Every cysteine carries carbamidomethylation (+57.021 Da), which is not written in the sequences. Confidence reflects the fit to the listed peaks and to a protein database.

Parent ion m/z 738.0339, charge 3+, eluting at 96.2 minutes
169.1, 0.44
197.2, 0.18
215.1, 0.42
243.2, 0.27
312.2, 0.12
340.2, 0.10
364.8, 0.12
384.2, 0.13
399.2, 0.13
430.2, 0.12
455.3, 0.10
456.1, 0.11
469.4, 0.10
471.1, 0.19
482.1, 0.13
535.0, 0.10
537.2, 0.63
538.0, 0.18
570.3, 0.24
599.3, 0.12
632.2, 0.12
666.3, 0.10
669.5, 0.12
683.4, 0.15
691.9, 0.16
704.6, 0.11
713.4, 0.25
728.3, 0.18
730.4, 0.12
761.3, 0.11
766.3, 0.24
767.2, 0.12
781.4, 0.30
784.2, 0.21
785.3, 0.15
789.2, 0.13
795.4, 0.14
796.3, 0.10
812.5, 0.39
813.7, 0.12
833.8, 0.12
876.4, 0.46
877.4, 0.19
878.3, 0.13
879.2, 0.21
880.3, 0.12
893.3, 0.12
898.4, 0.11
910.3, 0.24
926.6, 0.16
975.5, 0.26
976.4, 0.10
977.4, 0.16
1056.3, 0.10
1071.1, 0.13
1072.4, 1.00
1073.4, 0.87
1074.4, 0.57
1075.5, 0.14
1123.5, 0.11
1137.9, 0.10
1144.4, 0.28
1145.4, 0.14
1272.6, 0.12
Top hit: NKLDELVQQAYEDYLNTR
Probability correct: 99%
Monoisotopic mass: 2211.0808 Da
Share of listed intensity explained: 31%
Bond coverage: 10 of 17
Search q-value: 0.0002
From protein: Phosphoribosylamine--glycine ligase (purD, D6GSD6)
Observed mass: 2211.080 Da
Order taken from the database: N1-K2, L3-D4, E5-L6, Y14-R18
Fragment assignments:
m/z 666.3: y5
m/z 781.4: y6 +D
m/z 910.3: y7 +E
m/z 537.2: y8^2 +Y
m/z 1144.4: y9 +A
m/z 1272.6: y10 +Q
m/z 243.2: b2 +NK
m/z 471.1: b4 +LD
m/z 713.4: b6 +EL
m/z 812.5: b7 +V
m/z 535.0: b9^2 +QQ
m/z 570.3: b10^2 +A
m/z 893.3: y7-17
m/z 1056.3: y8-17
m/z 795.4: b7-17
m/z 215.1: a2
m/z 1145.4: y9+i

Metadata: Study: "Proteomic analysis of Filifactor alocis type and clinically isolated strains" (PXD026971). Origin (species): Filifactor alocis. The study compares the whole proteomes of a Filifactor alocis reference strain and nine clinical oral isolates by label-free quantification, in triplicate cultures per strain. Strains carrying the RTX toxin gene ftxA are compared with strains lacking it. Recorded for this sample: material: cells; medium: fastidious anaerobe agar; time: 3 days; extract: tryptic digest (PreOmics iST). Protease: trypsin. The peptide ions were fragmented by HCD; the mass spectrometer was Orbitrap Fusion. MS2 resolution: low (0.5 m/z tolerance).